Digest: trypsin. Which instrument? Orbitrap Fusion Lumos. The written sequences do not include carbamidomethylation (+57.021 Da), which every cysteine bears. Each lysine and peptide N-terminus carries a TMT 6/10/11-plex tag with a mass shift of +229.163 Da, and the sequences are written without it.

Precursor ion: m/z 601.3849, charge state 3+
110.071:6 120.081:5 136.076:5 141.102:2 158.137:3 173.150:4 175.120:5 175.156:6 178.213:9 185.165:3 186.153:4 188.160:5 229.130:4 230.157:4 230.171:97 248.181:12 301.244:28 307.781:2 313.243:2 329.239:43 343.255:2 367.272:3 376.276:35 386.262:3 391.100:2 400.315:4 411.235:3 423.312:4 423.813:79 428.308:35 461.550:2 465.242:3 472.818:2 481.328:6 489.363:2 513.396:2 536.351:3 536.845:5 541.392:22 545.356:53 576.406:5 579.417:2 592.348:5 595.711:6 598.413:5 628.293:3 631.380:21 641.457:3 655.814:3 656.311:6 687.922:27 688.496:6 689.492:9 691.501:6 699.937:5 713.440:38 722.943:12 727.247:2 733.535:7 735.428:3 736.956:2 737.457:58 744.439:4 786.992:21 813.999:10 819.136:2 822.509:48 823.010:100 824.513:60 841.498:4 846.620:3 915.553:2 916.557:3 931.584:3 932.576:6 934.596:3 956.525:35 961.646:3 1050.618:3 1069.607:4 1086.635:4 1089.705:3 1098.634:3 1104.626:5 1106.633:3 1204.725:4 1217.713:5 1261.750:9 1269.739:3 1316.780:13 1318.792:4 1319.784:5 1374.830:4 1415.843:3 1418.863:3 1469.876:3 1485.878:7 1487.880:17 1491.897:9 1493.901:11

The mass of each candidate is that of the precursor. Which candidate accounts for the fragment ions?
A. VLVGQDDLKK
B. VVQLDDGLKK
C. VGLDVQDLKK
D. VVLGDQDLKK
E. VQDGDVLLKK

Option D.

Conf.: secure, 99%
Peak assignments: 230.171 tag ion, 301.244 a1, 329.239 b1, 367.272 y2++, 376.276 y1, 400.315 a2, 423.813 y3++, 428.308 b2, 472.818 y4-NH3++, 481.328 y4++, 513.396 a3, 536.351 y5-H2O++, 536.845 y5-NH3++, 541.392 b3, 545.356 y5++, 595.711 parent-NH3+++, 598.413 b4, 631.380 y7++, 687.922 y8++, 713.440 b5, 733.535 y2, 737.457 y9++, 841.498 b6, 846.620 y3, 956.525 b7, 961.646 y4, 1069.607 b8, 1089.705 y5, 1204.725 y6, 1261.750 y7, 1374.830 y8